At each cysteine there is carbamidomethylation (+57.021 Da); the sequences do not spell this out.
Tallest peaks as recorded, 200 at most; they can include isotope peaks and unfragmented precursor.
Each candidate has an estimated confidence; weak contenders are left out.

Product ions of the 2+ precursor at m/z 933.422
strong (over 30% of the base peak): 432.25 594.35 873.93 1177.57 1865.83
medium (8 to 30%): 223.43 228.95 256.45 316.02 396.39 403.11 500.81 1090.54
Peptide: ELEDAMSMQAQAEREK
Match confidence: 0.60
Could also be: none
Neutral mass: 1864.829 Da
Annotation: 432.25 y3+ | 1090.54 y9+ | 1177.57 y10+ | 1865.83 precursor+

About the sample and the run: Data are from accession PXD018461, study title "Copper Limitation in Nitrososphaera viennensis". Organism(s): Nitrososphaera viennensis EN76. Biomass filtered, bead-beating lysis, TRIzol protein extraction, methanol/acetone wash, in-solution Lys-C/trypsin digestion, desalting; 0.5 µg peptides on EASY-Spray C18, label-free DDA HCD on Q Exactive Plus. Digest: trypsin. Source instrument: Q Exactive Plus. Fragment m/z values are singly charged equivalents where a charge could be assigned, and as recorded otherwise.